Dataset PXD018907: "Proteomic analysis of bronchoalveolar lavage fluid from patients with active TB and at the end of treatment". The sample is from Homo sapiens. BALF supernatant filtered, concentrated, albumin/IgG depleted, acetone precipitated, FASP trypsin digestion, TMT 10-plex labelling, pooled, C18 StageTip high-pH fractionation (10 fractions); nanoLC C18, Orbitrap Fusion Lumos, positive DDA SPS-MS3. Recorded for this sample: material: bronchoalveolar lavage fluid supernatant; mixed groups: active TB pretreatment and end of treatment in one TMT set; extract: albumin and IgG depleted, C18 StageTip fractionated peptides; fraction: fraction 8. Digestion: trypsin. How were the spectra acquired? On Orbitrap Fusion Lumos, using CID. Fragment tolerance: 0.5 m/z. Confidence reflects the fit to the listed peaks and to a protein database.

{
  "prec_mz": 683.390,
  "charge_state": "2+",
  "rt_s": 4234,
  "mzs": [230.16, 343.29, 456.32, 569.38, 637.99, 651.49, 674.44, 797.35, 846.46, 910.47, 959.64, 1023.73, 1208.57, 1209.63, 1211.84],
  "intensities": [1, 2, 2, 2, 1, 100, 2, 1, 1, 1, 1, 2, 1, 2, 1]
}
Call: [+229.1629]-LILGM[+15.9949]PTYGR
Probability: 0.90
Modified residues: a TMT 6/10/11-plex tag on the N-terminus and oxidation on M5; Formula: C59[13C]4H105N14[15N]O16S; Theoretical neutral mass: 1364.7689 Da; Explained intensity: 6%; Backbone bonds with an ion: 3 of 9; Protein: Chitotriosidase-1 (CHIT1, Q13231); Taxon: Homo sapiens; Observed mass: 1364.765 Da; Order not fixed by the main ion series: G4-R10
Fragment assignments: 343.29 [b1 +[+229.1629]-L]; 456.32 [b2 +I]; 569.38 [b3 +L]; 674.44 [parent-H2O(2+)]